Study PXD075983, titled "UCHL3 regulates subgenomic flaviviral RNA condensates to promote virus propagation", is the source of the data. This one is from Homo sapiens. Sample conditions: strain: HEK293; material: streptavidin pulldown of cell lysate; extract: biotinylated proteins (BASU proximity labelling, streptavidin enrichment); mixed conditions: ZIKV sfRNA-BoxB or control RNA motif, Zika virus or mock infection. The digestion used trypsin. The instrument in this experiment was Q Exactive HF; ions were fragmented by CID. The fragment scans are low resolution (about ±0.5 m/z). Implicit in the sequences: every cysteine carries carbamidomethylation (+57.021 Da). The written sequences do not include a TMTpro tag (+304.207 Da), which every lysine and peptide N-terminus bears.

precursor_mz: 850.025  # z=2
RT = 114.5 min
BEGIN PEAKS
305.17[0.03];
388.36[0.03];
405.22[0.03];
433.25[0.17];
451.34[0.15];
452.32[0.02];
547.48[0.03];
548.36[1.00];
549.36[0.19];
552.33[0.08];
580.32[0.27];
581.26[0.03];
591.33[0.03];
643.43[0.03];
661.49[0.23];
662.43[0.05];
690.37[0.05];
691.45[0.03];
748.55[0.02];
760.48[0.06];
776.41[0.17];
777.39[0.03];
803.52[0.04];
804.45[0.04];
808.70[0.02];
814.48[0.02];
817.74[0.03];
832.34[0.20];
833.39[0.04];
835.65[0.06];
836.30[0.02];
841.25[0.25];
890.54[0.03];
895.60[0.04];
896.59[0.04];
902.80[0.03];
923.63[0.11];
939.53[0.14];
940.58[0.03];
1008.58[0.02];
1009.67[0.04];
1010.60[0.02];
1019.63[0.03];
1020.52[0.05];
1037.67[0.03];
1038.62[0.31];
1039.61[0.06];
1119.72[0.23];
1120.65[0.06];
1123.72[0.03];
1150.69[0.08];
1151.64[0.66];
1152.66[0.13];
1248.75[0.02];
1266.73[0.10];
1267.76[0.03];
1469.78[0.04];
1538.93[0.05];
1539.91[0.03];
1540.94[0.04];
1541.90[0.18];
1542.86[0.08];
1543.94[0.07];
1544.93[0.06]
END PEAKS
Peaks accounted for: 451.34 [y1], 548.36 [y2], 661.49 [y3], 760.48 [y4], 923.63 [y5], 1119.72 [y7], 1266.73 [y8], 433.25 [b1], 580.32 [b2], 776.41 [b4], 939.53 [b5], 1038.62 [b6], 1151.64 [b7], 1248.75 [b8], 643.43 [y3-H2O], 1020.52 [b6-H2O], 405.22 [a1], 552.33 [a2], 748.55 [a4], 1123.72 [a7], 841.25 [p-H2O^2], 452.32 [y1 isotope], 549.36 [y2 isotope], 581.26 [b2 isotope], 662.43 [y3 isotope], 777.39 [b4 isotope], 940.58 [b5 isotope], 1039.61 [b6 isotope], 1120.65 [y7 isotope], 1152.66 [b7 isotope], 1267.76 [y8 isotope]
Ranked matches:
  QFPVYVLPK - near certain
Modifications: only the fixed ones | Molecular formula: C71[13C]14H133N13[15N]4O18 | Calculated monoisotopic mass: 1698.0366 Da | Explained intensity: 75% | Measured neutral mass: 1698.035 Da | Order not shown by the fragments: P3-V4